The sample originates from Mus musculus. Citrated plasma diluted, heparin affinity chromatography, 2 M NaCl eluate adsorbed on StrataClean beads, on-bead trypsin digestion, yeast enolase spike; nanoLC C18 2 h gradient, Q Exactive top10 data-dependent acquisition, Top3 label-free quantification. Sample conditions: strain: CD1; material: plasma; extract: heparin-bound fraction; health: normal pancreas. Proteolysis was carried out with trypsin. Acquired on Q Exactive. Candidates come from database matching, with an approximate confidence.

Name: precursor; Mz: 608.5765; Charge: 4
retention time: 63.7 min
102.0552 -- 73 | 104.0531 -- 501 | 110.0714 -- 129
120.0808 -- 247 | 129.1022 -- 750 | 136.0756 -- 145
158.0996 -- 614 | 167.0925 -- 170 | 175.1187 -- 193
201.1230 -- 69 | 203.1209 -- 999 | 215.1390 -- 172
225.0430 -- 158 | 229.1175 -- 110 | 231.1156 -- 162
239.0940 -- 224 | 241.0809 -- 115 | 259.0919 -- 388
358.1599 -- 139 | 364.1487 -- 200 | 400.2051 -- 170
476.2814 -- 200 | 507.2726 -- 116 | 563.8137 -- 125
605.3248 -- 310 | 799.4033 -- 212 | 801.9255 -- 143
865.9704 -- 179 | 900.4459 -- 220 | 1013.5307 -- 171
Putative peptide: MVEEIVKYEALLLTH[+57.0215]ETSIR - 90%
Calculated monoisotopic mass: 2430.2828 Da; Intensity explained: 71%; Bond coverage: 10 of 19; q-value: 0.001; Protein: Fibrinogen gamma chain (Fgg, Q8VCM7); Species: Mus musculus; Precursor neutral mass: 2430.277 Da
Peak assignments: imm E = 102.0552; imm M = 104.0531; imm H = 110.0714; imm Y = 136.0756; y1 = 175.1187; int. SI = 201.1230; a2 = 203.1209; int. LT = 215.1390; int. VE = 229.1175; b2 = 231.1156; int. EE-H2O = 241.0809; int. EE = 259.0919; int. VEE = 358.1599; int. YEA = 364.1487; y6^2 = 400.2051; y4 = 476.2814; y8^2 = 507.2726; y9^2 = 563.8137; y5 = 605.3248; y6 = 799.4033; y13^2 = 801.9255; y14^2 = 865.9704; y7 = 900.4459; y8 = 1013.5307